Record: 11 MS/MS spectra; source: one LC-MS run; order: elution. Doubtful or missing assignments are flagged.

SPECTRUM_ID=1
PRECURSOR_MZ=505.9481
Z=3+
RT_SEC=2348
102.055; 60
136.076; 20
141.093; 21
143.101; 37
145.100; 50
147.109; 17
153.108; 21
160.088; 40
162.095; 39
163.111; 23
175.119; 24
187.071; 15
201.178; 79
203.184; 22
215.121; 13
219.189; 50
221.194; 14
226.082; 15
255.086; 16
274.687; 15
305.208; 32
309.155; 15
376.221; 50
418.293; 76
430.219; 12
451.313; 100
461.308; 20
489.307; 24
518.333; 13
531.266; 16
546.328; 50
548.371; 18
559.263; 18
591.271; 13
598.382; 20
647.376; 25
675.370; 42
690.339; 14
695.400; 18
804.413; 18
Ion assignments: imm(E) at 102.055; y1 at 175.119; b1 at 418.293; y5 at 591.271; y6 at 690.339
Best hit: [iTRAQ8plex]-LPPN[Deamidated]VVEESAR [less likely]

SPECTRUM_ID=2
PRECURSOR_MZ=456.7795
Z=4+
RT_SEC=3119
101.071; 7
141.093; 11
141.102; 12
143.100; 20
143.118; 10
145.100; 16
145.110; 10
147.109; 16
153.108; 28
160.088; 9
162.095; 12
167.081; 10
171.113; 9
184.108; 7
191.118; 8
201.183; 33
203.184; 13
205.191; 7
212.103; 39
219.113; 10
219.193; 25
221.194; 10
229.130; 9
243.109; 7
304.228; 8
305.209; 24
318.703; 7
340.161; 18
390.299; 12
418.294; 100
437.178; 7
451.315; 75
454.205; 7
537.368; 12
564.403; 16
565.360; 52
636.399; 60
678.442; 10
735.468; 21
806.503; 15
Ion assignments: imm(Q) at 101.071; int AV-CO at 143.118; int AV at 171.113; int PN-CO at 184.108; int FA-CO at 191.118; int PN at 212.103; int FA at 219.113; int NQ at 243.109; tag ion at 305.209; int PNQ at 340.161; a1 at 390.299; b1 at 418.294; y1 at 451.315; int PNQN at 454.205; a2 at 537.368; y2 at 564.403; b2 at 565.360; b3 at 636.399; y3 at 678.442; b4 at 735.468; b5 at 806.503
Best hit: [iTRAQ8plex]-LFAVAPNQNLK[iTRAQ8plex] with an M+1 precursor [highly likely]; or [iTRAQ8plex]-LFAVAPNQ[Deamidated]NLK[iTRAQ8plex] [less likely]
Calculated monoisotopic mass: 1822.0926 Da
Explained intensity: 66%
Protein match: Collagen alpha-2(VI) chain (COL6A2, P12110)
Taxon: Homo sapiens

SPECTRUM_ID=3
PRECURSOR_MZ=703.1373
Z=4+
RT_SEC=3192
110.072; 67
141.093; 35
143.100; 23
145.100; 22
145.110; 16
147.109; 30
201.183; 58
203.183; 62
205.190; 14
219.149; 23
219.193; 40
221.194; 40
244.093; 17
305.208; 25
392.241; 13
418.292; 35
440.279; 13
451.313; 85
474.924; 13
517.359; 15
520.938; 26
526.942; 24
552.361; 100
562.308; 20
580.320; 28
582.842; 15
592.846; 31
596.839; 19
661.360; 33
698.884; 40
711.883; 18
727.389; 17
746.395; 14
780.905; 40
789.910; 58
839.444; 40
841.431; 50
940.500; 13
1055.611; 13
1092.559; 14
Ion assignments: imm(H) at 110.072; b1 at 418.292; y1 at 451.313; b10+++ at 474.924; b2 at 517.359; y2 at 552.361; b8++ at 596.839; b9++ at 661.360; b10++ at 711.883; b11-H2O++ at 746.395; b12-H2O++ at 789.910; b13-H2O++ at 839.444; b7 at 1055.611
Best hit: [iTRAQ8plex]-LVSNHSLHETSSVFVDSLTK[iTRAQ8plex] with an M+1 precursor [highly likely]
Calculated monoisotopic mass: 2807.5279 Da
Explained intensity: 41%
Protein match: Filamin-A (FLNA, P21333)
Taxon: Homo sapiens

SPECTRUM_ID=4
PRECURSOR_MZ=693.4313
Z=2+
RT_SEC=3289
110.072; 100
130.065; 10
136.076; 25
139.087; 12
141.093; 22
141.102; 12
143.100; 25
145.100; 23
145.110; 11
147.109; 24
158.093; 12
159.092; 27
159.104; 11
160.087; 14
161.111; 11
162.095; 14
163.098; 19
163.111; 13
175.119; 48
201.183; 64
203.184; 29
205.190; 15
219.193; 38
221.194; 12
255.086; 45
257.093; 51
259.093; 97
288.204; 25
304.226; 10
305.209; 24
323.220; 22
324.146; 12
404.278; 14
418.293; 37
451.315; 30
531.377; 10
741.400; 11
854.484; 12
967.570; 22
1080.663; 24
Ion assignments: imm(H) at 110.072; y1-NH3 at 158.093; y1 at 175.119; b1 at 418.293; b2 at 531.377; y7 at 741.400; y8 at 854.484; y9 at 967.570
Best hit: [iTRAQ8plex]-ILISLATGHR with an M+1 precursor [more likely than not]

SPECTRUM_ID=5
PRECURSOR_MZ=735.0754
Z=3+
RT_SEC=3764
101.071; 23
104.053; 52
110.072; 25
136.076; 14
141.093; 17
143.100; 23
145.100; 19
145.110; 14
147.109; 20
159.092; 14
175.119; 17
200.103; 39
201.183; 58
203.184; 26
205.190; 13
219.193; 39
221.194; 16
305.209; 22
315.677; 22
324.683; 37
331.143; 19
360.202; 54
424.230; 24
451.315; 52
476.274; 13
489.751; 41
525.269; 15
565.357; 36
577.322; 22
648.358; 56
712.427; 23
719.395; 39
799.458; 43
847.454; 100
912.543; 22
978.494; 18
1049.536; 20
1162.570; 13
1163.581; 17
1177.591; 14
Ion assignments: imm(Q) at 101.071; imm(M) at 104.053; int AQ at 200.103; tag ion at 305.209; int AQM at 331.143; y1 at 451.315; b2 at 476.274; y2 at 565.357; b3 at 577.322; b4 at 648.358; y3 at 712.427; b5 at 719.395; y4 at 799.458; b6 at 847.454; y5 at 912.543; b7 at 978.494; b8 at 1049.536; b9 at 1177.591
Best hit: [iTRAQ8plex]-GNTAAQMAQILSFNK[iTRAQ8plex] with an M+1 precursor [almost certain]
Calculated monoisotopic mass: 2201.2088 Da
Explained intensity: 53%
Protein match: Serpin B6 (SERPINB6, P35237)
Taxon: Homo sapiens

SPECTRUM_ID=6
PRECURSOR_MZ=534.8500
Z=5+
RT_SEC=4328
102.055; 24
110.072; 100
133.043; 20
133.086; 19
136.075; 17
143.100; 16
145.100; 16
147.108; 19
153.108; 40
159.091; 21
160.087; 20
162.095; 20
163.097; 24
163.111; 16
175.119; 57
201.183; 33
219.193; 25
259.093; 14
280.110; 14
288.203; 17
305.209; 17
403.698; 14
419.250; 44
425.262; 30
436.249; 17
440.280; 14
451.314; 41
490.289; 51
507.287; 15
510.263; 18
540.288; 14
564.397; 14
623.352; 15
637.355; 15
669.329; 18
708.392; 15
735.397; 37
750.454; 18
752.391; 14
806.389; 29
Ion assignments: imm(E) at 102.055; imm(H) at 110.072; imm(C(cam)) at 133.043; y1 at 175.119; int EE at 259.093; y2 at 288.203; y6++ at 403.698; b1 at 419.250; y3 at 425.262; b2 at 490.289; y4 at 540.288; b3 at 637.355; y5 at 669.329; b4 at 708.392; y6 at 806.389
Best hit: [iTRAQ8plex]-NAFAC[Carbamidomethyl]FDEEASGFIHEDHLR with an M+1 precursor [almost certain]
Calculated monoisotopic mass: 2668.2283 Da
Explained intensity: 47%
Protein match: Myosin regulatory light polypeptide 9 (MYL9, P24844)
Taxon: Homo sapiens

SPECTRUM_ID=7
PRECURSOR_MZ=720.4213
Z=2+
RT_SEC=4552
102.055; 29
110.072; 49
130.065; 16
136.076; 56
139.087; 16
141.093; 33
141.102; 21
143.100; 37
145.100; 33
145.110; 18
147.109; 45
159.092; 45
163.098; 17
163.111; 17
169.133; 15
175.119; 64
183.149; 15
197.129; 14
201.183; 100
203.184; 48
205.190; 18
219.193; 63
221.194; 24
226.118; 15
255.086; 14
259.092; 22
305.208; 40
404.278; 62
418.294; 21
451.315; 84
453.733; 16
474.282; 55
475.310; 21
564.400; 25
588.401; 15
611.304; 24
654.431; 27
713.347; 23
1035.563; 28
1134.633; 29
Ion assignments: imm(Y) at 136.076; imm(W) at 159.092; y1 at 175.119; b1 at 404.278; y3 at 474.282; b3 at 588.401; y8 at 1035.563
Best hit: [iTRAQ8plex]-VALYVDWIR with an M+1 precursor [almost certain]
Calculated monoisotopic mass: 1437.8287 Da
Explained intensity: 25%
Protein match: Myeloblastin (PRTN3, P24158)
Taxon: Homo sapiens

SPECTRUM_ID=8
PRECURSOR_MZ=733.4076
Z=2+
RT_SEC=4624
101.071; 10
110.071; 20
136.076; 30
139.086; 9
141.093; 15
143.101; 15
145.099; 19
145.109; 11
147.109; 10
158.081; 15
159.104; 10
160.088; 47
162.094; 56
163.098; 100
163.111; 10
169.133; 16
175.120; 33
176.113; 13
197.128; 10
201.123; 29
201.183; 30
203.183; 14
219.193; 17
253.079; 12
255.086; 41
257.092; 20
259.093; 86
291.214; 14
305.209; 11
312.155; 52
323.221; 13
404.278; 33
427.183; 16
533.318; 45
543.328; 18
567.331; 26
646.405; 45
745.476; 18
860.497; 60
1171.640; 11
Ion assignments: imm(Y) at 136.076; tag ion at 305.209; int VDP at 312.155; b1 at 404.278; b2 at 533.318; b3 at 646.405; b4 at 745.476; b5 at 860.497; b8 at 1171.640
Best hit: [iTRAQ8plex]-VEIVDPVDIY [almost certain]
Calculated monoisotopic mass: 1464.8019 Da
Explained intensity: 29%
Protein match: Phosphoglucomutase-like protein 5 (PGM5, Q15124)
Taxon: Homo sapiens
Cleavage: one end was not made by the enzyme

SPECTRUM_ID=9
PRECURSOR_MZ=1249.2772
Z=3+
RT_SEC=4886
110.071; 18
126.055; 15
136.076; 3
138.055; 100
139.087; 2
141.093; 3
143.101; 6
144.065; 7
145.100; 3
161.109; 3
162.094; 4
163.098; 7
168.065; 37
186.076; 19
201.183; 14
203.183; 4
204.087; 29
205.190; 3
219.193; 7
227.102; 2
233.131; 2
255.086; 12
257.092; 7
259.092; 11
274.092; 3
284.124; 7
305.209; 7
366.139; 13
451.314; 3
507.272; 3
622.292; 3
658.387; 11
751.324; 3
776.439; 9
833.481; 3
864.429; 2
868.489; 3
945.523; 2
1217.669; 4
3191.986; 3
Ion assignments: imm(H) at 110.071; b2 at 507.272; b3 at 622.292; y6 at 658.387; b5 at 864.429; y9 at 945.523
Best hit: [iTRAQ8plex]-SDDELLDDFFHDQSTATSQAGTLSSIPTALTR with an M+2 precursor [about even]

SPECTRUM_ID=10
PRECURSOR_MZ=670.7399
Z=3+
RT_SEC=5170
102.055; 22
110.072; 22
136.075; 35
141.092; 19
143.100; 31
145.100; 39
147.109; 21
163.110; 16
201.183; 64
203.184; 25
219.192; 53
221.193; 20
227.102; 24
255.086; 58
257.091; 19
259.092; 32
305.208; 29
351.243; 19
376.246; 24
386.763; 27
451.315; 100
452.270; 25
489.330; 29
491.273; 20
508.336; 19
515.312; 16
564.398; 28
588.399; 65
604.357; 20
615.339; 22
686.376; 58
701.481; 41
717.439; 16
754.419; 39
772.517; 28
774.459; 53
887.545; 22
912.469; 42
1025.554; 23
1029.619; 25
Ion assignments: imm(E) at 102.055; tag ion at 305.208; b1 at 376.246; y1 at 451.315; b2 at 489.330; b3 at 588.399; b4 at 701.481; y4 at 754.419; b5 at 772.517; b7 at 1029.619
Best hit: [iTRAQ8plex]-ALVIAQELLSSEK[iTRAQ8plex] with an M+1 precursor [almost certain]
Calculated monoisotopic mass: 2008.2030 Da
Explained intensity: 31%
Protein match: FYVE, RhoGEF and PH domain-containing protein 5 (FGD5, Q6ZNL6)
Taxon: Homo sapiens

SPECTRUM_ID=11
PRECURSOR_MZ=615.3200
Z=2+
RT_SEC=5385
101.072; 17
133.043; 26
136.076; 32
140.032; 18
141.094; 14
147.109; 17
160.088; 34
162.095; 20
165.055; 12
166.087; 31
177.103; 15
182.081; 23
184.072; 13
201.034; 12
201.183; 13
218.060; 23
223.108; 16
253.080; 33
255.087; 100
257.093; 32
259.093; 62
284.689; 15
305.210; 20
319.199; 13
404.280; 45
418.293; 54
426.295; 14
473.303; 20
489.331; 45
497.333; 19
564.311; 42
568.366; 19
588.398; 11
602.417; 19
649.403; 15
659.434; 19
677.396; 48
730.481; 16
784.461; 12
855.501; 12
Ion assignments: imm(C(cam)) at 133.043; y1 at 166.087; y2 at 223.108; b1 at 404.280; b2 at 564.311; a3 at 649.403; b3 at 677.396
Best hit: [iTRAQ8plex]-VC[Carbamidomethyl]LIGC[Carbamidomethyl]GF [more likely than not]; or [iTRAQ8plex]-VC[Carbamidomethyl]LLGC[Carbamidomethyl]GF [less likely]

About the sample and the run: Source organism: Homo sapiens. Experimental condition: material: uterosacral ligament connective tissue. Digested with trypsin. The instrument was Q Exactive.